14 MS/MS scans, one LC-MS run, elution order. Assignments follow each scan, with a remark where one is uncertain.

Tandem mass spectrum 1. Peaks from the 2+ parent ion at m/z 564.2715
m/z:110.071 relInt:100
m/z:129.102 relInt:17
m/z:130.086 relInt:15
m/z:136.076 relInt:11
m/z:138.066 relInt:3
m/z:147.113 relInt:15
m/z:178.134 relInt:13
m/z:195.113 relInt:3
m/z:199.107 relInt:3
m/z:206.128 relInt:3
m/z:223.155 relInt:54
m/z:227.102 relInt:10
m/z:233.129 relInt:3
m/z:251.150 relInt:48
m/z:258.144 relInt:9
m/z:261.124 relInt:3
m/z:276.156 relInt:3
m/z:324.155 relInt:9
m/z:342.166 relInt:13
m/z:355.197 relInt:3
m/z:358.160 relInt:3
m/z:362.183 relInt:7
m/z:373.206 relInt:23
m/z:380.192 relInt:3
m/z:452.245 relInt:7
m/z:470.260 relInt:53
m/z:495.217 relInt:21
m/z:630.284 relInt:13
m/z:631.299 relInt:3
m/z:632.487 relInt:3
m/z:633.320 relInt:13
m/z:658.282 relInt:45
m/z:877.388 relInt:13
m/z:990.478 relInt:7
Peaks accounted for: 110.071 is H immonium | 223.155 is a2 | 470.260 is y4 | 251.150 is b2 | 658.282 is b5 | 373.206 is y3 | 495.217 is b4 | 129.102 is y1-H2O | 147.113 is y1 | 130.086 is y1-NH3 | 633.320 is y5 | 877.388 is y7 | 630.284 is a5 | 136.076 is Y immonium | 227.102 is internal PE | 324.155 is internal PPE | 258.144 is y2-H2O | 990.478 is y8 | 452.245 is y4-H2O | 362.183 is b3-H2O | 358.160 is internal LED | 380.192 is b3 | 276.156 is y2 | 355.197 is y3-H2O | 195.113 is internal PP | 199.107 is internal PE-CO | 261.124 is internal YP | 233.129 is internal YP-CO
Interpretation: HLEDYPPEK
Probability: 0.99

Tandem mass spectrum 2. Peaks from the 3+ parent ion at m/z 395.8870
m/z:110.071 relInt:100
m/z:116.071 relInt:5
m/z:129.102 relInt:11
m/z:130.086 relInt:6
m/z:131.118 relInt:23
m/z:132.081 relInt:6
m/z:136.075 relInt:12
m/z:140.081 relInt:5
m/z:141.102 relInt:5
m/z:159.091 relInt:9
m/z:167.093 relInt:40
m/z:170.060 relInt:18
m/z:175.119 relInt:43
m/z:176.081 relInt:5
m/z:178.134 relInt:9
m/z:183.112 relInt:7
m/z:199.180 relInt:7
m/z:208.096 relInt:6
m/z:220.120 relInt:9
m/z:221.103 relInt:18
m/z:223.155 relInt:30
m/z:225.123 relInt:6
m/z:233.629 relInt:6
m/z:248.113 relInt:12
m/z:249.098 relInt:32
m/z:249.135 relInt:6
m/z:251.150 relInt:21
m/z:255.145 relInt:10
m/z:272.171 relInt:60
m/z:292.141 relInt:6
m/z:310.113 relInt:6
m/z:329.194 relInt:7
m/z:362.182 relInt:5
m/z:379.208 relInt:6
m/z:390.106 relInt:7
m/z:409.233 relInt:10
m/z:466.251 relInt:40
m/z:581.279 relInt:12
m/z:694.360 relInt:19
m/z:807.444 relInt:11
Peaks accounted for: 110.071 is H immonium | 272.171 is y2 | 175.119 is y1 | 466.251 is y3 | 223.155 is internal HL-CO | 251.150 is internal HL | 694.360 is y5 | 581.279 is y4 | 807.444 is y6 | 255.145 is y2-NH3 | 292.141 is internal H[Carbamidomethyl]P | 225.123 is b2-NH3 | 310.113 is internal DH[Carbamidomethyl] | 379.208 is b3 | 233.629 is y3 2+ | 362.182 is b3-NH3
Interpretation: LQHLLDH[Carbamidomethyl]PR
Probability: 0.75

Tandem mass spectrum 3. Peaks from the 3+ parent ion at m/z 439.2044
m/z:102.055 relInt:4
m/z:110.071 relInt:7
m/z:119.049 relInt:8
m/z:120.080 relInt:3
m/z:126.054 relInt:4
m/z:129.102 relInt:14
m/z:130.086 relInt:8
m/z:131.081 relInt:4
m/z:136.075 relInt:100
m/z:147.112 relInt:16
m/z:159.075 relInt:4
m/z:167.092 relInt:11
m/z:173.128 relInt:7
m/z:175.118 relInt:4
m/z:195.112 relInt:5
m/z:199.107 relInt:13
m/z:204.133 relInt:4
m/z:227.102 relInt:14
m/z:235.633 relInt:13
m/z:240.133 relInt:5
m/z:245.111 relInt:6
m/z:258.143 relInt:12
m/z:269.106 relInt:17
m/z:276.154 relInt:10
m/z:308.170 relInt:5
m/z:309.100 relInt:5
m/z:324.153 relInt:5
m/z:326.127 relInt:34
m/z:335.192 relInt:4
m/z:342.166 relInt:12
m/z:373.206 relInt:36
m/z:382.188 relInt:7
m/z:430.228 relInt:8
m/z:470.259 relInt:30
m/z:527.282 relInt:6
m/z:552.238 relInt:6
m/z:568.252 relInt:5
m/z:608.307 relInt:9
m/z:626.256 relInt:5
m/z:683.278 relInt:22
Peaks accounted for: 136.075 is Y immonium | 373.206 is y3 | 326.127 is b2 | 470.259 is y4 | 683.278 is b5 | 147.112 is y1 | 227.102 is internal PE | 129.102 is y1-H2O | 199.107 is internal PE-CO | 235.633 is y4 2+ | 258.143 is y2-H2O | 276.154 is y2 | 130.086 is y1-NH3 | 110.071 is H immonium | 552.238 is internal H[Carbamidomethyl]LED | 568.252 is b4 | 324.153 is internal PPE | 195.112 is internal PP | 308.170 is internal H[Carbamidomethyl]L | 102.055 is E immonium
Interpretation: MH[Carbamidomethyl]LEDYPPEK
Probability: 0.45
Next best: MHLE[Carbamidomethyl]DYPPEK (prob. 0.20); M[Carbamidomethyl]HLEDYPPEK (prob. 0.05)

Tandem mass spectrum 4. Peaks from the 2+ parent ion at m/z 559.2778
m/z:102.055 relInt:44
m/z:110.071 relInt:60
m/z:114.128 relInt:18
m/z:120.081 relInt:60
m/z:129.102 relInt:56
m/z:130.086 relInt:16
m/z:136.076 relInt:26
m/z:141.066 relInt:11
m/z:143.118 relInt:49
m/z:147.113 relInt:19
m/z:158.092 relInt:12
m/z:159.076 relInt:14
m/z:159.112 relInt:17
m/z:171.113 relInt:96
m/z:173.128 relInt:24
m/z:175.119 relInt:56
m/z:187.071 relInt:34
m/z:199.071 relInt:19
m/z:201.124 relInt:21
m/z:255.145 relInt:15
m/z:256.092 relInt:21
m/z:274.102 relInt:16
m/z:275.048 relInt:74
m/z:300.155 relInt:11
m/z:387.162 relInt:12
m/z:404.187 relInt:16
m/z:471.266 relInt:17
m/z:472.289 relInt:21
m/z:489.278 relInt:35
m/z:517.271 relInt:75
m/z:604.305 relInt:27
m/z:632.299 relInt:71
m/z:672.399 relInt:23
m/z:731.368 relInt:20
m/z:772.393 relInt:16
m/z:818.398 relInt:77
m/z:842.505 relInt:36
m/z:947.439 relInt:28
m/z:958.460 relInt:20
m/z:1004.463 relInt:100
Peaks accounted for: 1004.463 is y9 | 171.113 is b2 | 818.398 is y7 | 517.271 is y4 | 632.299 is y5 | 175.119 is y1 | 143.118 is a2 | 102.055 is E immonium | 187.071 is internal GE | 947.439 is y8 | 256.092 is internal GES-H2O | 731.368 is y6 | 274.102 is internal GES | 404.187 is y3 | 159.076 is internal GE-CO | 158.092 is y1-NH3 | 387.162 is y3-NH3 | 300.155 is b3
Interpretation: LGESVDLNS[Formyl]R
Probability: 0.90

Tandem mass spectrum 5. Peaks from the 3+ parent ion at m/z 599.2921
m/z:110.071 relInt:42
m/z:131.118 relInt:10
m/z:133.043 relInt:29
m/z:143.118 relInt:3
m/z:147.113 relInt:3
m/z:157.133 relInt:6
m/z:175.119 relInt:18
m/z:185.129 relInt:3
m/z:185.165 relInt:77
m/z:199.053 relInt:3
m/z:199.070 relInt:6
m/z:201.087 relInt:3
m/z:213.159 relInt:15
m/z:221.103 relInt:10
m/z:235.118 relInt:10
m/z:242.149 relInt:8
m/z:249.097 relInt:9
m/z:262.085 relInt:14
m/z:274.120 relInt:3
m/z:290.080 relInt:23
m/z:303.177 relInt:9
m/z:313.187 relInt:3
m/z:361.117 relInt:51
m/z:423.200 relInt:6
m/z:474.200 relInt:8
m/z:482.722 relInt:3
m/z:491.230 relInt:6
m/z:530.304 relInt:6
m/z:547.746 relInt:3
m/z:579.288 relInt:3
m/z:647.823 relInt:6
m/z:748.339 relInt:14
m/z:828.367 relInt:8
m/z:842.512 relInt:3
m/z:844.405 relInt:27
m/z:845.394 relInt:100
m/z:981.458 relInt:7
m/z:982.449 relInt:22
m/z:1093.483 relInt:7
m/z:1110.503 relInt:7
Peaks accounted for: 845.394 is y7 | 185.165 is a2 | 361.117 is internal C[Carbamidomethyl]EA | 110.071 is H immonium | 133.043 is C(cam) immonium | 290.080 is internal C[Carbamidomethyl]E | 982.449 is y8 | 175.119 is y1 | 213.159 is b2 | 748.339 is y6 | 262.085 is internal C[Carbamidomethyl]E-CO | 235.118 is internal HP | 303.177 is y2 | 828.367 is y7-NH3 | 474.200 is internal LC[Carbamidomethyl]EA | 242.149 is internal LQ | 1093.483 is y9-NH3 | 1110.503 is y9 | 157.133 is internal AL-CO | 647.823 is y11 2+ | 423.200 is y7 2+ | 201.087 is internal EA | 185.129 is internal AL | 274.120 is internal LC[Carbamidomethyl] | 313.187 is internal ALQ
Interpretation: VLC[Carbamidomethyl]EALQHPGC[Carbamidomethyl]N[Deamidated]IQR
Probability: 0.45

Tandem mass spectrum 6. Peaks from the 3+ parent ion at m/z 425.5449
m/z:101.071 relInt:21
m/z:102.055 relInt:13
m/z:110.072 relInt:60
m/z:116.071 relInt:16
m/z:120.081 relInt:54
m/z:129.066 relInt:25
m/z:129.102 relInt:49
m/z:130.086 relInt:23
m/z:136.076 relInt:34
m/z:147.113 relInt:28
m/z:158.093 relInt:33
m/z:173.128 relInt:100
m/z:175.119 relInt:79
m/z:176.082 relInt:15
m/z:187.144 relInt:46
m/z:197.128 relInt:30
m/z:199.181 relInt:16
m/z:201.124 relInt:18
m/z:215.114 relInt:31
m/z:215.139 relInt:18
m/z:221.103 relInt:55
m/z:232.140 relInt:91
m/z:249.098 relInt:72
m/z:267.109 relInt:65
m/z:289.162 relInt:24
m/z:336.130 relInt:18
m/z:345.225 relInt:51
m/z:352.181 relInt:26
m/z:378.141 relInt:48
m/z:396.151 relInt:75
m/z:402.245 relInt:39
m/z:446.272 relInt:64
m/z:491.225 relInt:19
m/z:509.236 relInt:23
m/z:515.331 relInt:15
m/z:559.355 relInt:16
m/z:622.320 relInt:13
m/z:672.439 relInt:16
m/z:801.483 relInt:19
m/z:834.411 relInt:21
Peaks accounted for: 175.119 is y1 | 402.245 is y3 | 158.093 is y1-NH3 | 289.162 is y2 | 515.331 is y4
Interpretation: KGPGGC[Carbamidomethyl]SDLLNR with an M+1 precursor
Probability: 0.80

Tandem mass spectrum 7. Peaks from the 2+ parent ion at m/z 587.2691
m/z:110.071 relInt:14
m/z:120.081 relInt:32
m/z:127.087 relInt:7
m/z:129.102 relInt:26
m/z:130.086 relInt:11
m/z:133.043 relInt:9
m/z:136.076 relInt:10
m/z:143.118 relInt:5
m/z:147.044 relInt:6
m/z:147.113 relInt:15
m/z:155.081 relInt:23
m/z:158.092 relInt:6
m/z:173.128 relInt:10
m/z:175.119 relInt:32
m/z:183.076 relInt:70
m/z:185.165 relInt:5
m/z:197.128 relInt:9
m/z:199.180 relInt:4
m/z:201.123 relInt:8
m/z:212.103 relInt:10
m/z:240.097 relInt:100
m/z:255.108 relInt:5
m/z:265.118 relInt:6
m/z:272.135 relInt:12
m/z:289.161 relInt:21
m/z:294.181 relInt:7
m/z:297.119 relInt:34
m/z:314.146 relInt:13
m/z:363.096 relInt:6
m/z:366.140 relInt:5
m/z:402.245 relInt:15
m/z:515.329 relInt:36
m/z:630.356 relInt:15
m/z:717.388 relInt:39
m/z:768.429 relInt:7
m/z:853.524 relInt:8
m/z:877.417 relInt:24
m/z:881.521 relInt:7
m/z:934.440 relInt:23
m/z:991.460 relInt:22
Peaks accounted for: 240.097 is b3 | 183.076 is b2 | 717.388 is y6 | 515.329 is y4 | 297.119 is b4 | 175.119 is y1 | 877.417 is y7 | 934.440 is y8 | 155.081 is a2 | 991.460 is y9 | 289.161 is y2 | 402.245 is y3 | 630.356 is y5 | 272.135 is y2-NH3 | 212.103 is a3 | 133.043 is C(cam) immonium | 363.096 is internal C[Carbamidomethyl]SD | 158.092 is y1-NH3
Interpretation: [Formyl]-GPGGC[Carbamidomethyl]SDLLNR
Probability: 0.90

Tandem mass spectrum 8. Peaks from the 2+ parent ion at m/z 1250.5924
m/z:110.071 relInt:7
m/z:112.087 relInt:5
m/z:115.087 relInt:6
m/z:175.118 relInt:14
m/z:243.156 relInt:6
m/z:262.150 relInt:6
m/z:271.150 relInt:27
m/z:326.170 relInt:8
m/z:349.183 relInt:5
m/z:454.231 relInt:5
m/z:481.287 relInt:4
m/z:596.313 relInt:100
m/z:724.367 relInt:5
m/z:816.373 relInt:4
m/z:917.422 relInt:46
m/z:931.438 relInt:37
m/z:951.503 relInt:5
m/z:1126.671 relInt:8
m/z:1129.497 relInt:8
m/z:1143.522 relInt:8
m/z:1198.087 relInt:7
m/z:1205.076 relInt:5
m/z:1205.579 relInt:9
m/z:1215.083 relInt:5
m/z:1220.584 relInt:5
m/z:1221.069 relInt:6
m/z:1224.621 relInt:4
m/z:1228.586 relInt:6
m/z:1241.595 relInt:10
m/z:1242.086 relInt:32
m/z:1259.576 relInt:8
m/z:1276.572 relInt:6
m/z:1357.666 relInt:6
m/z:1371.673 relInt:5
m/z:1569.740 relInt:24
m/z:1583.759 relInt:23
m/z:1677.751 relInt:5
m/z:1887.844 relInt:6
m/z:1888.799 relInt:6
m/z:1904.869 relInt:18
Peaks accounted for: 596.313 is b6 | 917.422 is y8 | 1242.086 is parent-NH3 2+ | 271.150 is b3 | 1583.759 is b14 | 1904.869 is y16 | 175.118 is y1 | 1241.595 is parent-H2O 2+ | 1129.497 is y10 | 326.170 is internal PLD | 110.071 is H immonium | 1276.572 is y11 | 1887.844 is y16-NH3 | 262.150 is y2 | 243.156 is a3 | 1371.673 is b12 | 112.087 is R-NH3 immonium | 349.183 is y3 | 1677.751 is y14 | 951.503 is b9 | 724.367 is b7 | 454.231 is internal PLDQ | 481.287 is b5 | 816.373 is y7 | 1224.621 is b11
Interpretation: GGRPLDQVQC[Propionamide]VFPDTHVAC[Carbamidomethyl]SSR
Probability: 0.75

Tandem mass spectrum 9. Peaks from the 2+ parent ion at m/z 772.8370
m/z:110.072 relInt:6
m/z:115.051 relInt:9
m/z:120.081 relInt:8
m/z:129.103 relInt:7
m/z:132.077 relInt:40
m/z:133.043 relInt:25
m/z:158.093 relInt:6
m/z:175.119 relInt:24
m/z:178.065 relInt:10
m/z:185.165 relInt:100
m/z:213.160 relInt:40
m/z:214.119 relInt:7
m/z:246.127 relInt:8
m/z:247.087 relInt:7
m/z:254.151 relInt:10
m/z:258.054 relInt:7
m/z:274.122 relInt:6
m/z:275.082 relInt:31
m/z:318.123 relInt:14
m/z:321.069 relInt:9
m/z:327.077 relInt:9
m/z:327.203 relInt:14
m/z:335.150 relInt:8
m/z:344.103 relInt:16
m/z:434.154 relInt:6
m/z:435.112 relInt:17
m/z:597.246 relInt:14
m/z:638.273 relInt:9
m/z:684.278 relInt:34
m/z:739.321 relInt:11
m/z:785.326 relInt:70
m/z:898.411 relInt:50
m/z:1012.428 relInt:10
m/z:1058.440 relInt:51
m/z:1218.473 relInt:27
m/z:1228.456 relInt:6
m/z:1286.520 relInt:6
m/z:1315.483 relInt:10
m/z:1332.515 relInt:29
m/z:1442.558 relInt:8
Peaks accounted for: 185.165 is a2 | 785.326 is y6 | 1058.440 is y8 | 898.411 is y7 | 213.160 is b2 | 684.278 is y5 | 275.082 is internal NC[Carbamidomethyl] | 1332.515 is y10 | 1218.473 is y9 | 133.043 is C(cam) immonium | 175.119 is y1 | 435.112 is internal NC[Carbamidomethyl]C[Carbamidomethyl] | 597.246 is y4 | 327.203 is b3 | 318.123 is y2-NH3 | 1315.483 is y10-NH3 | 321.069 is internal C[Carbamidomethyl]C[Carbamidomethyl] | 120.081 is F immonium | 246.127 is internal C[Carbamidomethyl]L-CO | 335.150 is y2 | 214.119 is internal VN | 247.087 is internal NC[Carbamidomethyl]-CO | 158.093 is y1-NH3 | 434.154 is internal C[Carbamidomethyl]C[Carbamidomethyl]L | 274.122 is internal C[Carbamidomethyl]L
Interpretation: LVNC[Carbamidomethyl]C[Carbamidomethyl]LTSS[Formyl]FC[Carbamidomethyl]R
Probability: 0.85

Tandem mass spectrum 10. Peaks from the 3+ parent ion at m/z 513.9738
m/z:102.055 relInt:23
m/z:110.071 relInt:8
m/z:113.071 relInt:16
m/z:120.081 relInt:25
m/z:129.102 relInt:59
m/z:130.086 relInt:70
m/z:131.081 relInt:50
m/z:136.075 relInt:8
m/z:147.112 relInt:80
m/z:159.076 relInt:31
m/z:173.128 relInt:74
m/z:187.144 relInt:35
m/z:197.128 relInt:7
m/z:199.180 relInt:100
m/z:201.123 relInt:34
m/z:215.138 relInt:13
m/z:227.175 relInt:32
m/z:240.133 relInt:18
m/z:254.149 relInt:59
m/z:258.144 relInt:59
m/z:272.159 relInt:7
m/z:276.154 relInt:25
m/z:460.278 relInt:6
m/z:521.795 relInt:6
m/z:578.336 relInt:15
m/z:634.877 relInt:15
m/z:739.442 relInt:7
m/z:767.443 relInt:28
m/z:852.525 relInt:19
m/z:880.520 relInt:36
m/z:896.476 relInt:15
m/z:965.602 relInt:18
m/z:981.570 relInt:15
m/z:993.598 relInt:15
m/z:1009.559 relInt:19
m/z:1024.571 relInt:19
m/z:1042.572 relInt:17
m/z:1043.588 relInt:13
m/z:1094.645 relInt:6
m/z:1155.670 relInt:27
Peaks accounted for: 199.180 is internal LL-CO | 147.112 is y1 | 173.128 is internal SL-CO | 130.086 is y1-NH3 | 258.144 is y2-H2O | 129.102 is y1-H2O | 254.149 is b3-H2O | 131.081 is a2 | 187.144 is internal IT-CO | 201.123 is internal SL | 227.175 is internal LL | 159.076 is b2 | 1155.670 is y10 | 276.154 is y2 | 102.055 is E immonium | 1024.571 is y9-H2O | 634.877 is y11 2+ | 578.336 is y10 2+ | 981.570 is b9 | 215.138 is internal IT | 197.128 is internal PV | 272.159 is b3 | 460.278 is y4 | 521.795 is y9 2+
Interpretation: ASLLITT[Formyl]RPVALEK
Probability: 0.45
Next best: ASLLIT[Formyl]TRPVALEK (prob. 0.40)

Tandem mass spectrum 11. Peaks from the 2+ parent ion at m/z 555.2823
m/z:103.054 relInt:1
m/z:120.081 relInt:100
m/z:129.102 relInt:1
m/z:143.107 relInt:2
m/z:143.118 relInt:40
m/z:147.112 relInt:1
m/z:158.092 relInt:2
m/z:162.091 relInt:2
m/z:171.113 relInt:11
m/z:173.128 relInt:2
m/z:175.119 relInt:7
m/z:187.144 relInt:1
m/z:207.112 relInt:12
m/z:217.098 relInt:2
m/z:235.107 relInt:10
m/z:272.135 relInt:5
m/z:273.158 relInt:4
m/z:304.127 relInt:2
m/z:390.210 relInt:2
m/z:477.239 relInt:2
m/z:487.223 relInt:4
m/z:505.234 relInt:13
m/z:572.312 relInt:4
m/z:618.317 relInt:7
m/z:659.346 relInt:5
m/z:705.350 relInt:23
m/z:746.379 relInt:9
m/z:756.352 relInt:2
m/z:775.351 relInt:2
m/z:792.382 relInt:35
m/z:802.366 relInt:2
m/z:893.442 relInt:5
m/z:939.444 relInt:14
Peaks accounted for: 120.081 is F immonium | 143.118 is a2 | 792.382 is y7 | 705.350 is y6 | 939.444 is y8 | 505.234 is y4 | 207.112 is internal FS-CO | 171.113 is b2 | 235.107 is internal FS | 175.119 is y1 | 618.317 is y5 | 272.135 is y2-NH3 | 487.223 is y4-H2O | 217.098 is internal FS-H2O | 390.210 is y3 | 158.092 is y1-NH3 | 775.351 is y7-NH3
Interpretation: GLFSSLS[Formyl]TNR
Probability: 0.85
Next best: GLFSSLST[Formyl]NR (prob. 0.05)

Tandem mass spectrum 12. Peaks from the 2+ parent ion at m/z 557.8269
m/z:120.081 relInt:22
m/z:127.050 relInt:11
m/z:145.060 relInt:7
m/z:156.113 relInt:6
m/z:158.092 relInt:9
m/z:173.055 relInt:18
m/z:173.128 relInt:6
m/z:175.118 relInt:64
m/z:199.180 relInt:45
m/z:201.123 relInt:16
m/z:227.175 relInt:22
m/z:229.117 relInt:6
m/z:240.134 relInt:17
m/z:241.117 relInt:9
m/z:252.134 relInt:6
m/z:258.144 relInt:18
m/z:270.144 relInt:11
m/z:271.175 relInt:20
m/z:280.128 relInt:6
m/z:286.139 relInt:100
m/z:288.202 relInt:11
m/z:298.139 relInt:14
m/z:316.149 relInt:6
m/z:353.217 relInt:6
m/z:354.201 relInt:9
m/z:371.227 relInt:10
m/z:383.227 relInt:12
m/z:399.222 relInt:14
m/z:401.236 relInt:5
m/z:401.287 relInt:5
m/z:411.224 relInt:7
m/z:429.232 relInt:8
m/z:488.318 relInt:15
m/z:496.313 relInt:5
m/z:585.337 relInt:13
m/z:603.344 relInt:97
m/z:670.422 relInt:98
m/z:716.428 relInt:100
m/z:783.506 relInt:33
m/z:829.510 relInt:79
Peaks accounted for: 286.139 is b3 | 716.428 is y6 | 603.344 is y5 | 829.510 is y7 | 175.118 is y1 | 199.180 is internal IL-CO | 227.175 is internal IL | 271.175 is y2-NH3 | 258.144 is a3 | 173.055 is b2 | 201.123 is internal SL | 488.318 is y4 | 298.139 is internal LS[Formyl]S-H2O | 399.222 is b4 | 585.337 is y5-H2O | 288.202 is y2 | 371.227 is a4 | 158.092 is y1-NH3 | 429.232 is internal LLS[Formyl]S | 145.060 is a2 | 229.117 is internal DI | 316.149 is internal LS[Formyl]S | 173.128 is internal SL-CO | 401.287 is y3
Interpretation: GDILLS[Formyl]SLIR
Probability: 0.85

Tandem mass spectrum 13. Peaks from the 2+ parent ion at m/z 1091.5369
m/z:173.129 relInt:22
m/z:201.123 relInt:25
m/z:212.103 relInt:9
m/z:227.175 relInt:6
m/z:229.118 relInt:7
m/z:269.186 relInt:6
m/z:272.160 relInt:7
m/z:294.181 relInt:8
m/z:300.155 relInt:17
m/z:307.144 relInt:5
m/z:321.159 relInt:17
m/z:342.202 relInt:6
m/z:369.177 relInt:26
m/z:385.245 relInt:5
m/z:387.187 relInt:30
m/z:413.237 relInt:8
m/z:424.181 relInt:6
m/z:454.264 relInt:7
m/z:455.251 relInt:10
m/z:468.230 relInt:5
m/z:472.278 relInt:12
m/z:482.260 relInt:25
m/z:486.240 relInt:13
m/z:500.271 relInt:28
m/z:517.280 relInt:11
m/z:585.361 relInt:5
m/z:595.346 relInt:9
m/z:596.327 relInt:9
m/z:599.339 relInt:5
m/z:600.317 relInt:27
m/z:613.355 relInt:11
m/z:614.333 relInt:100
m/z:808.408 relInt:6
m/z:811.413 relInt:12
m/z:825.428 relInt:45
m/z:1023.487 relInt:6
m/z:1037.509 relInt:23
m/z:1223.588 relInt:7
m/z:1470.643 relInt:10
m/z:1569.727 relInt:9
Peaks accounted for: 614.333 is y5 | 825.428 is y7 | 387.187 is b4 | 500.271 is b5 | 369.177 is b4-H2O | 201.123 is b2 | 482.260 is b5-H2O | 1037.509 is y9 | 173.129 is a2 | 321.159 is y2 | 300.155 is internal LAD | 472.278 is a5 | 517.280 is y4 | 613.355 is b6 | 1470.643 is y12 | 595.346 is b6-H2O | 1569.727 is y13 | 212.103 is internal PN | 294.181 is internal PPV | 413.237 is internal LADL | 272.160 is b3 | 229.118 is internal DL | 1223.588 is y10 | 342.202 is internal DLI | 424.181 is internal PDPN | 227.175 is internal LI | 808.408 is y7-NH3 | 468.230 is internal PPVC[Propionamide] | 585.361 is a6
Interpretation: SLADLIVSC[Carbamidomethyl]WPDPNPPVC[Propionamide]K
Probability: 0.75

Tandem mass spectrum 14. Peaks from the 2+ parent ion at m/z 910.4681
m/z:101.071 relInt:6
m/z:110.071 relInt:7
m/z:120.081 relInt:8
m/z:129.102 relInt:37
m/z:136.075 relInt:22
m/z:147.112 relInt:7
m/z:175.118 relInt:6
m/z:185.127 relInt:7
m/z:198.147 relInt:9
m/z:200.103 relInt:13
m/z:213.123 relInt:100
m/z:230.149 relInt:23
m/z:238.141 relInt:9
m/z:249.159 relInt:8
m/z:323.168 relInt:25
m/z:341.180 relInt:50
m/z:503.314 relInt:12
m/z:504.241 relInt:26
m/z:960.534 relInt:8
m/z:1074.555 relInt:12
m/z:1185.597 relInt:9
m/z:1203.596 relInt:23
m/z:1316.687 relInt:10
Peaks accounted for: 213.123 is b2 | 341.180 is b3 | 129.102 is y1-H2O | 504.241 is b4 | 323.168 is b3-H2O | 1203.596 is y10 | 136.075 is Y immonium | 200.103 is internal AQ | 503.314 is y4 | 1074.555 is y9 | 1316.687 is y11 | 1185.597 is y10-H2O | 185.127 is a2 | 147.112 is y1 | 101.071 is Q immonium
Interpretation: [Formyl]-LAQYLEDLEDVDLKK
Probability: 0.85

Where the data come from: Sample: Mus musculus. Digestion: trypsin. Instrument: Q Exactive HF, HCD.